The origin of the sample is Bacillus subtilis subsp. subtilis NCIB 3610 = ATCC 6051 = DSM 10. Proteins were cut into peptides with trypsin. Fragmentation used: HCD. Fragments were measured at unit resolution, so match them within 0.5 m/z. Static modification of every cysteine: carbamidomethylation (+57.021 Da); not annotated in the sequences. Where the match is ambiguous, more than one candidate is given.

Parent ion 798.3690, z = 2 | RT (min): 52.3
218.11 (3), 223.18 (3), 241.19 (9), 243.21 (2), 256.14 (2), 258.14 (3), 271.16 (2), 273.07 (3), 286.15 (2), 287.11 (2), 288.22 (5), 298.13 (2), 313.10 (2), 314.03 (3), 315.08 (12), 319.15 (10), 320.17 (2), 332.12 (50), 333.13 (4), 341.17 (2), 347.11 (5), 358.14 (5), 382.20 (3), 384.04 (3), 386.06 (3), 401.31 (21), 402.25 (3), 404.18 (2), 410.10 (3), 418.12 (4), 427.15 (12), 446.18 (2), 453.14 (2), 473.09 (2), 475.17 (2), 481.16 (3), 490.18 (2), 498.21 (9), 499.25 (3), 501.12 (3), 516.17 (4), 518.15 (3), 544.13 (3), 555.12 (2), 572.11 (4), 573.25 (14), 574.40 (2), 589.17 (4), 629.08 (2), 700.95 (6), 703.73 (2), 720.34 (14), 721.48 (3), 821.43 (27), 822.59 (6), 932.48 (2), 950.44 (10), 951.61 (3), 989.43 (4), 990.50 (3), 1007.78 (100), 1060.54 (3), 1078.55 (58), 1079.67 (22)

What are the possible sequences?
- NGCWAGETFGDLLR, probability 0.99

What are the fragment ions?
y10 (1078.55), b3 (332.12), y7 (821.43), y10 isotope (1079.67), y3 (401.31), y5 (573.25), y6 (720.34), b3-NH3 (315.08), y8 (950.44), y4-H2O (498.21), y7 isotope (822.59), y2 (288.22), y9-H2O (989.43), b5 (589.17), y4 (516.17), b5-NH3 (572.11), b4 (518.15), y3 isotope (402.25), y10-H2O (1060.54), b3-H2O (314.03), y8 isotope (951.61), b4-NH3 (501.12), y6 isotope (721.48), y5 isotope (574.40), y8-H2O (932.48), a4 (490.18), y2-NH3 (271.16)

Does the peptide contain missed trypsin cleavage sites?
No, none.

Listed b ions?
b3, b4 and b5.